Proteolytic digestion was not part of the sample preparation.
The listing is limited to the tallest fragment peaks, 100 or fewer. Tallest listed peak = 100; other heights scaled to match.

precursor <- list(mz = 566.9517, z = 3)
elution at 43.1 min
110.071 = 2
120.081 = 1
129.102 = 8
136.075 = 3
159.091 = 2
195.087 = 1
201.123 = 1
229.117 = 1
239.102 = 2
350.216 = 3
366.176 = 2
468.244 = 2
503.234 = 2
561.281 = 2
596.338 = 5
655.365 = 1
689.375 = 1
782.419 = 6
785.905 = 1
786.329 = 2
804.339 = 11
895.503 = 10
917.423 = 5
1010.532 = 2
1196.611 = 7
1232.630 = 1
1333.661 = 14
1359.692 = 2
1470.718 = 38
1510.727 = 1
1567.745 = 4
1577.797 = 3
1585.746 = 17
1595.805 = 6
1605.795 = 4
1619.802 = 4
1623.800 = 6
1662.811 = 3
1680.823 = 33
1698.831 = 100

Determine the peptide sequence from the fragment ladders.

Precursor neutral mass is 1697.833 Da (m/z 566.9517, charge state 3+).

y series from the C-terminal end, starting value H2O + H+ (19.018):
y2 239.102: +220.084 = a gap that could be G + Y
y4 468.244: +229.142 = a gap that could be K + T
y5 596.338: +128.094 = K
y6 782.419: +186.081 = W
y7 895.503: +113.084 = L/I
y8 1010.532: +115.029 = D
y9 1196.611: +186.079 = W
y10 1333.661: +137.050 = H
y11 1470.718: +137.057 = H
y12 1585.746: +115.028 = D
What is left from the last y ion to MH+: 113.09 = L/I

From a start of one proton (1.007), the b ions read from the N-terminal end:
b2 229.117: +228.110 = a gap that could be D + L/I, or E + V, or M + P
b3 366.176: +137.059 = H
b4 503.234: +137.058 = H
b6 804.339: +301.105 = a gap that could be D + W
b7 917.423: +113.084 = L/I
b? 1359.692: +442.269 = residues not identified by this step
b? 1623.800: +264.108 = a gap that could be T + Y
Whole peptide (MH+, less water) minus the last b ion: 57.03 = G

Between the cleavages of b 1359.692 and y 468.244, by the precursor mass: 128.09 = K
Between the cleavages of b 1359.692 and y 239.102, by the precursor mass: 101.05 = T
Between the cleavages of b 1623.800 and y 239.102, by the precursor mass: 163.05 = Y

The peptide assignment is LDHHWDLWKKTYG, for which the calculated mass is 1697.831 Da. The ladders do not distinguish L from I.

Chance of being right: 99%
What each peak is:
  239.10 y2
  468.24 y4
  596.34 y5
  782.42 y6
  895.50 y7
  1010.53 y8
  1196.61 y9
  1333.66 y10
  1470.72 y11
  1585.75 y12
  229.12 b2
  366.18 b3
  503.23 b4
  804.34 b6
  917.42 b7
  1359.69 b10
  1623.80 b12
  1567.75 y12-H2O
  786.33 b6-H2O
  1605.80 b12-H2O
  201.12 a2
  1595.81 a12
  1698.83 precursor
  110.07 imm(H)
  136.08 imm(Y)
  159.09 imm(W)